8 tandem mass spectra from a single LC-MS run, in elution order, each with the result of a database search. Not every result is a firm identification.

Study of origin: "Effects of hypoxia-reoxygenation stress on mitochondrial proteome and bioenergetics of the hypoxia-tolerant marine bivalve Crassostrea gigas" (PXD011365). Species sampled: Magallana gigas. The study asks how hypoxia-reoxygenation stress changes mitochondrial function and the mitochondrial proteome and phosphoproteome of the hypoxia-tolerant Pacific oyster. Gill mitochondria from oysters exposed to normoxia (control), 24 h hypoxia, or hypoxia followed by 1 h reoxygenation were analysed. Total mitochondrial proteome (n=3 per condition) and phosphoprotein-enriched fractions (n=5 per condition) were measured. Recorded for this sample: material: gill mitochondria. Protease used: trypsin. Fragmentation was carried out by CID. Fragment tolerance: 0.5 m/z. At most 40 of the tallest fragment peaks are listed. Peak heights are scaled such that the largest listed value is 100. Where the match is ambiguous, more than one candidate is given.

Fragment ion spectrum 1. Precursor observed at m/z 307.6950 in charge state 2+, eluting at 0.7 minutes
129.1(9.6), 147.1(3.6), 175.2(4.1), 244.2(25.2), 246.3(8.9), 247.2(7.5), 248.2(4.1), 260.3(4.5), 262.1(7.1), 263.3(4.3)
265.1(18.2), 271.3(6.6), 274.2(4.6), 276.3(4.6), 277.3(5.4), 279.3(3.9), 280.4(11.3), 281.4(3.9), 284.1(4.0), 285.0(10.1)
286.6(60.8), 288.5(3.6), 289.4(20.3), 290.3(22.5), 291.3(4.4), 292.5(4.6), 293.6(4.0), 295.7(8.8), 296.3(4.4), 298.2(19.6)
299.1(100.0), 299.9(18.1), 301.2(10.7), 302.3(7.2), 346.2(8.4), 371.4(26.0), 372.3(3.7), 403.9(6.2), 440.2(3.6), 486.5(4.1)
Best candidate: none found

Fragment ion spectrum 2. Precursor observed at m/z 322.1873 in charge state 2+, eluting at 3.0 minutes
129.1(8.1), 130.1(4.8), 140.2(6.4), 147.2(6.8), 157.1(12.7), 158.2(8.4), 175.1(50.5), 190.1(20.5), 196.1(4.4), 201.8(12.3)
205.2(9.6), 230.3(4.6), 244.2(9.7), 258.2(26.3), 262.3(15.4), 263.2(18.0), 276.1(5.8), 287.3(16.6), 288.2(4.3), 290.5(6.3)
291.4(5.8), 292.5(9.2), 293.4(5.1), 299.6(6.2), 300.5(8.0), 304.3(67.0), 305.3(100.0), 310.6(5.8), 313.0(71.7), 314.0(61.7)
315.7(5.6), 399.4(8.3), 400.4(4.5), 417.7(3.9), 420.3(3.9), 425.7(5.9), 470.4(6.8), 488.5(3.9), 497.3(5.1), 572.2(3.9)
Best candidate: none found

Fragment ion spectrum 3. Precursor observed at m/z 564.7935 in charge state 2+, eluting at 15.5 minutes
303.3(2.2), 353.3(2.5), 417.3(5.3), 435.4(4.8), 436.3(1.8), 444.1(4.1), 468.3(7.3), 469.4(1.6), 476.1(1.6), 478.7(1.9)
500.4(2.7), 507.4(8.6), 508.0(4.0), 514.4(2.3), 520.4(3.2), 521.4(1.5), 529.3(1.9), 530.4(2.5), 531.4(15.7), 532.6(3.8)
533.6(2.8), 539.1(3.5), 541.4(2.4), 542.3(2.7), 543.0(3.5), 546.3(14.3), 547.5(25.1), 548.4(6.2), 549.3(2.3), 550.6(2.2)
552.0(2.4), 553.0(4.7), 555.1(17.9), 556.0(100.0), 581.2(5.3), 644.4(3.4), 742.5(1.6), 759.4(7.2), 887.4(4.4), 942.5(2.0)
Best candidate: unidentified

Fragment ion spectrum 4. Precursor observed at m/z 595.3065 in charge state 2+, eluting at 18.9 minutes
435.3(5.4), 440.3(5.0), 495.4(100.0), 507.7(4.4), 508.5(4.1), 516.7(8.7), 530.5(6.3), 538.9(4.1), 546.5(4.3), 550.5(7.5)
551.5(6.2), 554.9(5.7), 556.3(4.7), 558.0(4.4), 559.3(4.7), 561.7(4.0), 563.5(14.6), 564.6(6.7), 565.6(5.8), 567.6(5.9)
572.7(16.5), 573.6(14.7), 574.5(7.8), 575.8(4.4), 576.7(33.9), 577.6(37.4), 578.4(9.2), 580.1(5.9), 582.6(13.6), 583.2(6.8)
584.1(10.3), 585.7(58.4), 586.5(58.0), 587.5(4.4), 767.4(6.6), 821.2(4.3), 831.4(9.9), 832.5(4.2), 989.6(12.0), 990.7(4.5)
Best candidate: not identified

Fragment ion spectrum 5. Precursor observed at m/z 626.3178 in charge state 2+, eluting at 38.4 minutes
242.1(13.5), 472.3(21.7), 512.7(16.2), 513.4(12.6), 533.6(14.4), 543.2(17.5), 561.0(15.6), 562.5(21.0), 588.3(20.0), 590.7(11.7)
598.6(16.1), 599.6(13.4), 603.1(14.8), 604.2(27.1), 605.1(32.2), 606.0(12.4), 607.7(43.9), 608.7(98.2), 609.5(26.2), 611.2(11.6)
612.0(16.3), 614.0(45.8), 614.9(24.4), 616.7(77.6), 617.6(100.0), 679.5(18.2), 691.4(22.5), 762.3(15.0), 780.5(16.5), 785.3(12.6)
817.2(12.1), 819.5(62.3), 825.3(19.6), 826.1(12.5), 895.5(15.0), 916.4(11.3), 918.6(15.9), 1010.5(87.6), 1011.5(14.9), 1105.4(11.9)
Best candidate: EGFVGAEIQSSK
Estimated confidence: near certain, 98%
Molecular formula: C54H86N14O20
Mass error: +5.4 ppm
Explained intensity: 25%
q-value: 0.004
Labelled peaks: 472.3 [b5-H2O], 533.6 [y10^2], 562.5 [y5], 617.6 [parent-H2O^2], 691.4 [y6], 819.5 [y8], 918.6 [y9], 1105.4 [b11]

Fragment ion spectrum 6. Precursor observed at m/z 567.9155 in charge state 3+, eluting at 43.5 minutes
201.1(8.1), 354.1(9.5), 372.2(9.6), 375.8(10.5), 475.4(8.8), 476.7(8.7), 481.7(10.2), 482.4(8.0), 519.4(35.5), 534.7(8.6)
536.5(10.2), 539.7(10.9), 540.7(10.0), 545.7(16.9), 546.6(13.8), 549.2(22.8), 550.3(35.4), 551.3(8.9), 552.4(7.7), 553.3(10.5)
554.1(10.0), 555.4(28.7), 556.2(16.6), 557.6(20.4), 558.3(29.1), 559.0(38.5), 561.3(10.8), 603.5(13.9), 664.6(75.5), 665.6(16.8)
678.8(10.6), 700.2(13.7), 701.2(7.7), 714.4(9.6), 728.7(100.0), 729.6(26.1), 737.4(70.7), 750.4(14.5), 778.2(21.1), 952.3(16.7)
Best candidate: none found

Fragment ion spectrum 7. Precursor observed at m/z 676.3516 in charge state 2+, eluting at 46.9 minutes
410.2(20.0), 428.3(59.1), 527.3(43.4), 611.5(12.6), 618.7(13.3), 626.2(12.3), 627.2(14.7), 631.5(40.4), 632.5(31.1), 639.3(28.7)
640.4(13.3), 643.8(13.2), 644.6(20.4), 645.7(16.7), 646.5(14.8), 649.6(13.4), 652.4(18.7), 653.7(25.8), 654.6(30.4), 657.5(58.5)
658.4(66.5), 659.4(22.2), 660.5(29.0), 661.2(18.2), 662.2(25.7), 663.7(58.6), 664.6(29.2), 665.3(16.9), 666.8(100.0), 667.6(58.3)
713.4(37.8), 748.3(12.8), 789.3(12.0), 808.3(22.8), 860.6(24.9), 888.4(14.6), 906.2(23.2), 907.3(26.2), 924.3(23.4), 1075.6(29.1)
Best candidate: not identified

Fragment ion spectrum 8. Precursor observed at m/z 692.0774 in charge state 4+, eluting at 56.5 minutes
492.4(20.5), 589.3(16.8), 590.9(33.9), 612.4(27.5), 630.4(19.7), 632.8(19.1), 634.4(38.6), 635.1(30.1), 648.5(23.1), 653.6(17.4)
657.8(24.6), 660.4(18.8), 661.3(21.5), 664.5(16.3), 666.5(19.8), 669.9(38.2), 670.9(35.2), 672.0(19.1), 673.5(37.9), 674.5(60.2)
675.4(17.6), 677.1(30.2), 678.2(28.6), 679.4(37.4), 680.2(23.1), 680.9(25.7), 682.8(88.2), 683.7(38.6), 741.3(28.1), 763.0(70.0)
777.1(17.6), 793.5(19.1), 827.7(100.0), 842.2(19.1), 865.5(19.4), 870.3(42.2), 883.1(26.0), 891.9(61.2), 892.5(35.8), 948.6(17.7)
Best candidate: IQQLEEELEEEQSNSEM(ox)LTDKAR
Estimated confidence: very likely, 90%
Molecular formula: C112H185N31O48S
Mass error: +3.5 ppm
Explained intensity: 36%
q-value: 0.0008
Labelled peaks: 590.9 [y10^2], 612.4 [b5], 632.8 [y16^3], 634.4 [y11^2], 741.3 [b6], 763.0 [y13^2], 793.5 [b13^2], 827.7 [y14^2], 870.3 [b7], 891.9 [y15^2], 948.6 [y16^2]